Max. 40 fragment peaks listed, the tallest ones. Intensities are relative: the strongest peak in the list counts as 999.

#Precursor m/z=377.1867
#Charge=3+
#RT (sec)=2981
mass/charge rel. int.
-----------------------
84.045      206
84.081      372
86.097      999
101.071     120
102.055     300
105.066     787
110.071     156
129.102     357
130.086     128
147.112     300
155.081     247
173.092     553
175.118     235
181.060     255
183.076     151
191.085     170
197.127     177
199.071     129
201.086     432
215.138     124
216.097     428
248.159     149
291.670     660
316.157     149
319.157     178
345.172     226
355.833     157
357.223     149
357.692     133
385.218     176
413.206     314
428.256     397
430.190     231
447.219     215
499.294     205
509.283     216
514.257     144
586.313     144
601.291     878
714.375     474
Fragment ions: 84.045 immonium E-H2O; 84.081 immonium K-NH3; 86.097 immonium L/I; 101.071 immonium Q; 102.055 immonium E; 110.071 immonium H; 129.102 y1-H2O; 130.086 y1-NH3; 147.112 y1; 199.071 b2-NH3; 216.097 b2; 248.159 y2; 357.692 y6++; 385.218 y3; 413.206 y7-H2O++; 514.257 y4; 601.291 y5; 714.375 y6
Putative IDs: {"SQAEISEHTK": "99%"}
Modifications: none; Chemical formula: C46H76N14O19; Matched intensity: 49%; Cleavages seen: 7 of 9; Measured neutral mass: 1128.538 Da; Residues whose order the peaks leave open: S1-Q2, A3-E4

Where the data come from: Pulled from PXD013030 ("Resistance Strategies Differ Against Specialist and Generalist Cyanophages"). Digestion: trypsin. Setup: Q Exactive, HCD.